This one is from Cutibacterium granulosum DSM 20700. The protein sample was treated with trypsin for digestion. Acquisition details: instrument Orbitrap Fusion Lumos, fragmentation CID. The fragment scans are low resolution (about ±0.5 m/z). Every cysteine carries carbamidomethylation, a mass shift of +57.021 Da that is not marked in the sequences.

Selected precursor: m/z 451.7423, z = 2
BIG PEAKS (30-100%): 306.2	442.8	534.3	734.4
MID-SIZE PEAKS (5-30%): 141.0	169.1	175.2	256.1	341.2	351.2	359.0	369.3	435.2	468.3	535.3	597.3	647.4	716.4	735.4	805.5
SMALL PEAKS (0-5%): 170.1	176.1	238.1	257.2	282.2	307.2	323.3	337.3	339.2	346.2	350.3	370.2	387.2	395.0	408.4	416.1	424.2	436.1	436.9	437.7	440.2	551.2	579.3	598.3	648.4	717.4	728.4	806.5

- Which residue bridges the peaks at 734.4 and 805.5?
  Taking the difference yields 71.1, in agreement with alanine (A), residue mass 71.0.

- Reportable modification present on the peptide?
  No reportable modification.

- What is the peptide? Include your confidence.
    PASLVEMR - 99%

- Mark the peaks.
  y6 = 734.4 | y4 = 534.3 | precursor-H2O²⁺ = 442.8 | y2 = 306.2 | b2 = 169.1 | y6 iso1 = 735.4 | y3 = 435.2 | b6 = 597.3 | y5 = 647.4 | b4 = 369.3 | y7 = 805.5 | a2 = 141.0 | b3 = 256.1 | b4-H2O = 351.2 | b5 = 468.3 | y4 iso1 = 535.3 | a4 = 341.2 | y1 = 175.2 | y6-H2O = 716.4 | b6-H2O = 579.3 | y7 iso1 = 806.5 | b3-H2O = 238.1 | y5 iso1 = 648.4 | b6 iso1 = 598.3 | b7 = 728.4 | y3 iso1 = 436.1 | a5 = 440.2 | b4 iso1 = 370.2

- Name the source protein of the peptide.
  Small ribosomal subunit protein bS1 (rpsA, U1GH13), residues 167 to 174.

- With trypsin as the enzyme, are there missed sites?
  No site was missed.

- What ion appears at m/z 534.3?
  Peak at m/z 534.3, assigned y4: the last 4 residues (VEMR), charge 1+.

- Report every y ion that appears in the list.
  y1, y2, y3, y4, y5, y6 and y7.